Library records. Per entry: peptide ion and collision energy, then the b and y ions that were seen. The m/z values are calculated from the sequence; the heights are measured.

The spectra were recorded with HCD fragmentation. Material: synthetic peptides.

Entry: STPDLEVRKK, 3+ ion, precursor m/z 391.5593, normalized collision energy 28
[147.113,0.064] [y1]
[189.087,0.188] [b2]
[265.692,0.041] [y4++]
[275.208,0.018] [y2]
[330.214,0.010] [y5++]
[386.756,0.118] [y6++]
[431.309,0.033] [y3]
[444.269,0.159] [y7++]
[492.795,1.000] [y8++]
[513.783,0.012] [b9++]
[530.377,0.098] [y4]
[543.319,0.012] [y9++]
[659.420,0.117] [y5]
[772.504,0.174] [y6]
[887.531,0.187] [y7]

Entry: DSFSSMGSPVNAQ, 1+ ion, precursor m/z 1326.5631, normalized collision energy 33
[147.076,0.395] [y1]
[203.066,0.042] [b2]
[218.114,0.084] [y2]
[332.156,0.342] [y3]
[350.135,0.062] [b3]
[431.225,0.035] [y4]
[437.167,0.042] [b4]
[524.199,0.035] [b5]
[528.278,1.000] [y5]
[615.310,0.083] [y6]
[672.331,0.021] [y7]
[712.261,0.033] [b7]
[799.293,0.040] [b8]

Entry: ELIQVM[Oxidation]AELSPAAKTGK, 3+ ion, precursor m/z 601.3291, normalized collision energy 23
[147.113,0.027] [y1]
[204.134,0.010] [y2]
[243.134,0.433] [b2]
[305.182,0.023] [y3]
[336.706,0.220] [y7++]
[356.218,0.085] [b3]
[380.222,0.107] [y8++]
[433.277,0.013] [y4]
[436.764,0.045] [y9++]
[484.277,0.036] [b4]
[501.285,0.045] [y10++]
[504.314,0.015] [y5]
[536.803,0.129] [y11++]
[575.351,0.012] [y6]
[610.321,0.644] [y12++]
[659.855,0.826] [y13++]
[672.404,0.208] [y7]
[723.885,1.000] [y14++]
[730.380,0.031] [b6]
[759.436,0.073] [y8]
[780.427,0.661] [y15++]
[801.417,0.047] [b7]
[872.520,0.033] [y9]
[930.460,0.027] [b8]
[1001.563,0.013] [y10]
[1072.600,0.013] [y11]

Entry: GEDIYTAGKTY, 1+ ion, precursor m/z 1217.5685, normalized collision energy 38
[182.081,0.034] [y1]
[187.071,0.317] [b2]
[283.129,0.088] [y2]
[302.098,1.000] [b3]
[411.224,0.063] [y3]
[415.182,0.089] [b4]
[468.245,0.052] [y4]
[640.330,0.025] [y6]

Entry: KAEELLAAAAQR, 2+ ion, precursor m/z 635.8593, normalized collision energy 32
[175.119,0.140] [y1]
[200.139,0.167] [b2]
[303.178,0.032] [y2]
[329.182,0.137] [b3]
[374.215,0.090] [y3]
[378.219,0.006] [b7++]
[445.252,0.183] [y4]
[449.256,0.006] [b9++]
[458.225,0.099] [b4]
[516.289,0.434] [y5]
[571.309,0.210] [b5]
[587.326,1.000] [y6]
[684.393,0.178] [b6]
[700.410,0.986] [y7]
[755.430,0.093] [b7]
[813.494,0.513] [y8]
[826.467,0.059] [b8]
[897.504,0.049] [b9]
[942.537,0.395] [y9]
[968.541,0.030] [b10]
[1071.579,0.620] [y10]
[1096.600,0.013] [b11]
[1142.616,0.641] [y11]

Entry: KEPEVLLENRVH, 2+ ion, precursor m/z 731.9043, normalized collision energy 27
[156.077,0.153] [y1]
[255.145,0.018] [y2]
[258.145,0.057] [b2]
[355.198,0.007] [b3]
[411.246,0.025] [y3]
[440.754,0.008] [y7++]
[484.240,0.026] [b4]
[490.288,0.032] [y8++]
[525.289,0.092] [y4]
[554.809,0.016] [y9++]
[583.309,0.047] [b5]
[603.336,1.000] [y10++]
[604.835,0.018] [b10++]
[654.332,0.146] [y5]
[667.857,0.088] [y11++]
[696.393,0.031] [b6]
[767.416,0.176] [y6]
[809.477,0.022] [b7]
[880.500,0.203] [y7]
[938.519,0.016] [b8]
[979.568,0.100] [y8]
[1108.611,0.028] [y9]
[1205.664,0.300] [y10]
[1208.663,0.010] [b10]
[1307.732,0.029] [b11]
[1334.706,0.026] [y11]

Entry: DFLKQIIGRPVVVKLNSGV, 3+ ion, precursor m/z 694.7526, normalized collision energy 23
[118.086,0.056] [y1]
[262.140,0.047] [y3]
[263.103,0.289] [b2]
[376.183,0.211] [y4]
[376.187,0.211] [b3]
[504.282,0.083] [b4]
[536.319,0.539] [b9++]
[584.364,0.069] [y11++]
[584.846,0.049] [b10++]
[612.875,0.335] [y12++]
[617.362,0.044] [y6]
[632.340,0.060] [b5]
[634.380,0.081] [b11++]
[669.417,0.380] [y13++]
[683.914,0.094] [b12++]
[725.959,0.409] [y14++]
[733.448,0.140] [b13++]
[745.424,0.113] [b6]
[789.988,1.000] [y15++]
[797.496,0.114] [b14++]
[854.036,0.484] [y16++]
[854.038,0.484] [b15++]
[858.508,0.042] [b7]
[910.578,0.129] [y17++]
[1011.620,0.166] [y10]

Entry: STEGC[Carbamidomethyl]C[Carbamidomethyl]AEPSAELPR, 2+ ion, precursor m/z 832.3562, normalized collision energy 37
[175.119,0.061] [y1]
[189.087,0.065] [b2]
[272.172,0.173] [y2]
[318.130,0.014] [b3]
[375.151,0.019] [b4]
[385.256,0.144] [y3]
[514.298,0.040] [y4]
[535.182,0.005] [b5]
[585.336,0.039] [y5]
[672.367,0.049] [y6]
[769.420,1.000] [y7]
[898.463,0.181] [y8]
[969.500,0.226] [y9]
[1129.531,0.233] [y10]
[1289.561,0.047] [y11]
[1346.583,0.116] [y12]
[1475.625,0.017] [y13]